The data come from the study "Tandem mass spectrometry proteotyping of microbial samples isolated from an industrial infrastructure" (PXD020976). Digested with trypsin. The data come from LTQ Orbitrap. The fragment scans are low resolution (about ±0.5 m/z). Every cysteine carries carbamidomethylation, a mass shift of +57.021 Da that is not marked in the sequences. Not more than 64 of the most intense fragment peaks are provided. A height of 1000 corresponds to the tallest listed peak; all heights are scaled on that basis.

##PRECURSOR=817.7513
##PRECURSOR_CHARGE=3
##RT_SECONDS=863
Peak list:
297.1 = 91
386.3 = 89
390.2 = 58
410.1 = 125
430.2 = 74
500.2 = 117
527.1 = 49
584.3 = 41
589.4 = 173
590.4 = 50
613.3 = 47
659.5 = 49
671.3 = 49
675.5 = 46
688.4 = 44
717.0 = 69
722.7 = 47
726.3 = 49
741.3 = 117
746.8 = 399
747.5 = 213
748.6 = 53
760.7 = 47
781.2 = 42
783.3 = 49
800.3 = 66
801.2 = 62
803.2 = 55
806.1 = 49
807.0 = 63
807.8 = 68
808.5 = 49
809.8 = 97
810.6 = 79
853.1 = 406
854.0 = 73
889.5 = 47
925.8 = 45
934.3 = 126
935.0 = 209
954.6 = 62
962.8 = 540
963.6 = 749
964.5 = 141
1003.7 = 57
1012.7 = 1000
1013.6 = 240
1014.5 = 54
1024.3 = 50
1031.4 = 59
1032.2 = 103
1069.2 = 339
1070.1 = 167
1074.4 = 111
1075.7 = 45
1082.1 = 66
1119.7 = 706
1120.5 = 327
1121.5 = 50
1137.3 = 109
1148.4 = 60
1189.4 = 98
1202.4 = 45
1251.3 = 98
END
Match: NVTIVGYGSQGHAHALNLNDSGVK
Match confidence: 99%
Precursor error: +0.7 ppm | Share of listed intensity explained: 46% | Measured neutral mass: 2450.232 Da
Marked peaks: 390.2 is y4, 688.4 is y13 2+, 781.2 is y15 2+, 853.1 is y17 2+, 934.3 is y18 2+, 962.8 is y19 2+, 1012.7 is y20 2+, 1069.2 is y21 2+, 1119.7 is y22 2+, 747.5 is b7, 1031.4 is b20 2+, 297.1 is b3-H2O, 746.8 is b15 2+ or y22 3+, 748.6 is b7 iso1